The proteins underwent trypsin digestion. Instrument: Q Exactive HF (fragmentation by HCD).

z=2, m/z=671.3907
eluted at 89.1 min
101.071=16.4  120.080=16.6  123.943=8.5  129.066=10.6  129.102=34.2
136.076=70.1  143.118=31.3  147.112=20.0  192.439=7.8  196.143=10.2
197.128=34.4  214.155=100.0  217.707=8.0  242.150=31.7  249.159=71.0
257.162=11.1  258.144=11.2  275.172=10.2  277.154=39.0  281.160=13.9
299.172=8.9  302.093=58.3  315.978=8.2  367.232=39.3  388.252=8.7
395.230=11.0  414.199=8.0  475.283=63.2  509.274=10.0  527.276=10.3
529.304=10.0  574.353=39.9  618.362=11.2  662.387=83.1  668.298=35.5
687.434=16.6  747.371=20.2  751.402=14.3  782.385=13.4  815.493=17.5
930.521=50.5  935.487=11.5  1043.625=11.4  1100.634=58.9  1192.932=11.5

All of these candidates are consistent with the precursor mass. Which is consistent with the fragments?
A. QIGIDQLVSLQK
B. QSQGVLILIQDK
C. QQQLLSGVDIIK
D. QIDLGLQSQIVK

A, namely QIGIDQLVSLQK. The number of matched b and y ions is 13 for A, 1 for B, 1 for C and 6 for D.

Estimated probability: 99%
What each peak is:
| m/z | ion |
|---|---|
| 147.112 | y1 |
| 275.172 | y2 |
| 388.252 | y3 |
| 475.283 | y4 |
| 574.353 | y5 |
| 687.434 | y6 |
| 815.493 | y7 |
| 930.521 | y8 |
| 1043.625 | y9 |
| 1100.634 | y10 |
| 242.150 | b2 |
| 299.172 | b3 |
| 527.276 | b5 |
| 129.102 | y1-H2O |
| 257.162 | y2-H2O |
| 258.144 | y2-NH3 |
| 281.160 | b3-H2O |
| 395.230 | b4-NH3 |
| 509.274 | b5-H2O |
| 751.402 | b7-NH3 |
| 101.071 | a1 |
| 214.155 | a2 |
| 662.387 | p-H2O^2 |
| 414.199 | internal GIDQ |